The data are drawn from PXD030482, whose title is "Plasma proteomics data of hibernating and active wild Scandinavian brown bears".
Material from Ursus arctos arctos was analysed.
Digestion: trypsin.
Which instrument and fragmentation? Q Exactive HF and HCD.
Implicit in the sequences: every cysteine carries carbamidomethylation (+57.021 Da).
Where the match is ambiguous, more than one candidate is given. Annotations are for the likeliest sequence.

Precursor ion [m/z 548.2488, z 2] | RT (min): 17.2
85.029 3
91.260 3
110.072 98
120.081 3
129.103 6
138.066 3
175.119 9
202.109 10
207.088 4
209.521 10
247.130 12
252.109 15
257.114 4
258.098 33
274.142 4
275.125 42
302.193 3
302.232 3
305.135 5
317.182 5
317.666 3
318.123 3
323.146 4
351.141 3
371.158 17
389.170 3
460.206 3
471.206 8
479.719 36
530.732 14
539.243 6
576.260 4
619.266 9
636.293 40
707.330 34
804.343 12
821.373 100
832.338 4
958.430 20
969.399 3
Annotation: y(1) (175.12), y(4) (539.24), y(5) (636.29), y(6) (707.33), y(7) (821.37), y(8) (958.43), y(8)²⁺ (479.72), b(2) (275.13), b(3) (389.17), b(4) (460.21), y(2)-NH3 (318.12), y(5)-NH3 (619.27), y(7)-NH3 (804.34), y(8)-NH3²⁺ (471.21), b(2)-H2O (257.11), b(3)-H2O (371.16), a(2) (247.13), internal HN (252.11), internal HNA (323.15), immonium H (110.07), immonium F (120.08)
Proposed peptide: HHNAPGFCR
Posterior probability: 99%
Mods: only the fixed ones
Molecular formula: C46H66N18O12S
Calculated monoisotopic mass: 1094.4828 Da
Matched intensity: 80%
Precursor neutral mass: 1094.483 Da
Residues whose order the peaks leave open: G6-C8